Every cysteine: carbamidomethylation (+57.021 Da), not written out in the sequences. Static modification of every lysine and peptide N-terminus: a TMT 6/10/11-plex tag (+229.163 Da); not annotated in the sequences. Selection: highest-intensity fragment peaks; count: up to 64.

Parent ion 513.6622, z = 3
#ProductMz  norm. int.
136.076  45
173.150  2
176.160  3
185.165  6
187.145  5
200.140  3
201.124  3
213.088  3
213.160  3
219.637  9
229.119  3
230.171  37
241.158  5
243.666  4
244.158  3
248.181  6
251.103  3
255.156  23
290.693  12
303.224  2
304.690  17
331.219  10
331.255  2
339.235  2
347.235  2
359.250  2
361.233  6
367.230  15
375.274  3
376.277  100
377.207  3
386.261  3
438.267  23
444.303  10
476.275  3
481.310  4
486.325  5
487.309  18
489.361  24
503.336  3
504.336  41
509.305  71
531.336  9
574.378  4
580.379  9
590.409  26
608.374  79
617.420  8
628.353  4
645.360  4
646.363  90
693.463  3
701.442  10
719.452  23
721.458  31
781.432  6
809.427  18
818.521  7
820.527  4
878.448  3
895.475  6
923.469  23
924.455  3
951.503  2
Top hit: HAAVLVETIK
Assignment confidence: 0.99
Mass error: +3.3 ppm
Intensity explained: 59%
Backbone bonds with an ion: 9 of 9
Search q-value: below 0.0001
Source protein: CLIP-associating protein 2 (Clasp2, Q8BRT1)
Residues: 257-266
Protein's organism: Mus musculus
Stretches of unproven order: none
Peak annotations:
- y1, 376.277
- y2, 489.361
- y3, 590.409
- y4, 719.452
- y5, 818.521
- b1, 367.230
- b2, 438.267
- b2++, 219.637
- b3, 509.305
- b3++, 255.156
- b4, 608.374
- b4++, 304.690
- b5, 721.458
- b5++, 361.233
- b6, 820.527
- y1-NH3, 359.250
- y4-H2O, 701.442
- a1, 339.235
- a3, 481.310
- a4, 580.379
- a5, 693.463
- int(VL-CO), 185.165
- int(VE-CO), 201.124
- int(VL), 213.160
- int(VE), 229.119
- whole tag, 230.171

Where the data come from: The biological source of the sample is Mus musculus. Experimental condition: material: spinal cord, Triton X-100 insoluble fraction; extract: 0.5% Triton X-100 insoluble fraction. enzyme=trypsin. The instrument used was Orbitrap Fusion Lumos.